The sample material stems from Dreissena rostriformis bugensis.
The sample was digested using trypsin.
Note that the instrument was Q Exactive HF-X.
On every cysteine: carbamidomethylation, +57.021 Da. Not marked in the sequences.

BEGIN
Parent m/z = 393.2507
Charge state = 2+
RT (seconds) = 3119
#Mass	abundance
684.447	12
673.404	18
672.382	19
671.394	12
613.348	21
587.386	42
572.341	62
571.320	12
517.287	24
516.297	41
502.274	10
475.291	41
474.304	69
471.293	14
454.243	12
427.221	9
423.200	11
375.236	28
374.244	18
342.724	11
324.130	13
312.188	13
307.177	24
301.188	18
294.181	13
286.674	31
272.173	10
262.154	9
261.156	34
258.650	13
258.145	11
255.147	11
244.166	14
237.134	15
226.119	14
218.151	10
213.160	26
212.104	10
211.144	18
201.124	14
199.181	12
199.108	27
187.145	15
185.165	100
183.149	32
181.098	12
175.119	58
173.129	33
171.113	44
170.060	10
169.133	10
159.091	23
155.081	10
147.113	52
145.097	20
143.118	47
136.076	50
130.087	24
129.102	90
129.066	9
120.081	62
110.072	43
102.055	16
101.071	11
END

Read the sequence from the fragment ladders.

The precursor ion at m/z 393.2507 carries charge 2+, so its neutral mass is 784.487 Da.

y-ion ladder, read starting at the C-terminus, from H2O plus a proton (19.018):
y1 175.119: +156.101 = R
y2 262.154: +87.035 = S
y3 375.236: +113.082 = L/I
y4 474.304: +99.068 = V
y5 587.386: +113.082 = L/I
y6 684.447: +97.061 = P
MH+ exceeds the last y ion by 101.05, corresponding to T

The peptide that matches is TPIVISR, with a calculated mass of 784.481 Da. These steps cannot tell L from I.

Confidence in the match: fairly high
Peak identities: 171.113 a(2), 175.119 y(1), 181.098 b(2)-H2O, 199.108 b(2), 262.154 y(2), 294.181 b(3)-H2O, 342.724 y(6)²⁺, 375.236 y(3), 474.304 y(4), 587.386 y(5), 684.447 y(6)